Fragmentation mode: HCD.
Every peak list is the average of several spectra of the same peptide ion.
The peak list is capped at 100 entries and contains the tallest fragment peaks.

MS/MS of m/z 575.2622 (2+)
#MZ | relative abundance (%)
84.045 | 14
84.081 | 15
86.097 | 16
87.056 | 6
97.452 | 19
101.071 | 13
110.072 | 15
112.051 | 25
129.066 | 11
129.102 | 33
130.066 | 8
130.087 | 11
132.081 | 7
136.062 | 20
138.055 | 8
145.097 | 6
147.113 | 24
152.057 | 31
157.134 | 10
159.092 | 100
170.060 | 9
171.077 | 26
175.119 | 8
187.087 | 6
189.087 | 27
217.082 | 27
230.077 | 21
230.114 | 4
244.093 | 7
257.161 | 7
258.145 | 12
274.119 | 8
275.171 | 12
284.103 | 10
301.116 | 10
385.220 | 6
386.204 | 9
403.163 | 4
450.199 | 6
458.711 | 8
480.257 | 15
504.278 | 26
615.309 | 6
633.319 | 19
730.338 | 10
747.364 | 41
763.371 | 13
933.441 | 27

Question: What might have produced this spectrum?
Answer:
1) TDWNETQQK (secure)

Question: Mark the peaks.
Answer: imm(E-H2O) 84.045 | imm(K-NH3) 84.081 | imm(N) 87.056 | imm(Q) 101.071 | y1-H2O 129.102 | y1-NH3 130.087 | y1 147.113 | imm(W) 159.092 | a2 189.087 | b2 217.082 | internal-TQ 230.114 | internal-NE 244.093 | y2-H2O 257.161 | y2-NH3 258.145 | y2 275.171 | y3-H2O 385.220 | y3-NH3 386.204 | b3 403.163 | y7-NH3^2+ 458.711 | y4 504.278 | y5-H2O 615.309 | y5 633.319 | y6-NH3 730.338 | y6 747.364 | y7 933.441

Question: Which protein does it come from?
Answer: Glycerophosphodiester phosphodiesterase, periplasmic (glpQ, P09394), residues 239 to 247.

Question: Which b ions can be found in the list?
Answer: b2 and b3.

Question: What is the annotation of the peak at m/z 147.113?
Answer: The signal at m/z 147.113 corresponds to y1, namely the last residue (K), charge 1+.